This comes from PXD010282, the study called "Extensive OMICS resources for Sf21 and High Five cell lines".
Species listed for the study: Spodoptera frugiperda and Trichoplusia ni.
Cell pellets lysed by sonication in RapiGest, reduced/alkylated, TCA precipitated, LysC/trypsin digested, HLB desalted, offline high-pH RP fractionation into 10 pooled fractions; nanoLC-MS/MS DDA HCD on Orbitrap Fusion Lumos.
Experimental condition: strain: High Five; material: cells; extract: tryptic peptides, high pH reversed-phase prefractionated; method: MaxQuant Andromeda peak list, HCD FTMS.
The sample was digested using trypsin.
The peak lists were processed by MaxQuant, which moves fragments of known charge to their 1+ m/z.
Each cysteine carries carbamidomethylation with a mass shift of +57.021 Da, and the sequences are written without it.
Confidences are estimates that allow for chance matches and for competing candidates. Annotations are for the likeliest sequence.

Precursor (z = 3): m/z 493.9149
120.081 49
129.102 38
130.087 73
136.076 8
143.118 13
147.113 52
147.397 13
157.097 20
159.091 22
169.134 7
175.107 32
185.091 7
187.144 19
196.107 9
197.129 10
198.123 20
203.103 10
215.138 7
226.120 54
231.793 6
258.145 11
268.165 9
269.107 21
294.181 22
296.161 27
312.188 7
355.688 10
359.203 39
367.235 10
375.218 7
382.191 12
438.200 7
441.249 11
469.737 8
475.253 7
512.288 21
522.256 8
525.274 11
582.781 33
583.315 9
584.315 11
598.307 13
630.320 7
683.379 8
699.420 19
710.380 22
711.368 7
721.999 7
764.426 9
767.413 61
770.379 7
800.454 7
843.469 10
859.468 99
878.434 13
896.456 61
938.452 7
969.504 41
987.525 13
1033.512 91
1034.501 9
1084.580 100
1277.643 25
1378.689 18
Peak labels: y1 at 147.113, y2 at 294.181, y3 at 441.249, y4 at 512.288, y7 at 767.413, y8 at 896.456, y9 at 1033.512, y10++ at 582.781, y11 at 1277.643, y12 at 1378.689, b2 at 203.103, y1-H2O at 129.102, y1-NH3 at 130.087, y8-H2O at 878.434, y11-H2O++ at 630.320, b2-H2O at 185.091, a2 at 175.107, int TL-CO at 187.144, int TL-H2O at 197.129, int TL at 215.138, int MH at 269.107, int LMH at 382.191, immonium F at 120.081
Proposed peptide: TTLMHEGPTAFFK
Confidence: near certain
Alternatives: none found
PTMs: none; Elemental formula: C68H102N16O19S; Theoretical neutral mass: 1478.7228 Da; Matched intensity: 49%; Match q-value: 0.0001; Protein: Mitochondrial glutamate carrier 2 (LOC113499393, A0A7E5W4W5); Protein positions: 269-281; Organism: Trichoplusia ni; Order taken from the database: G7-T9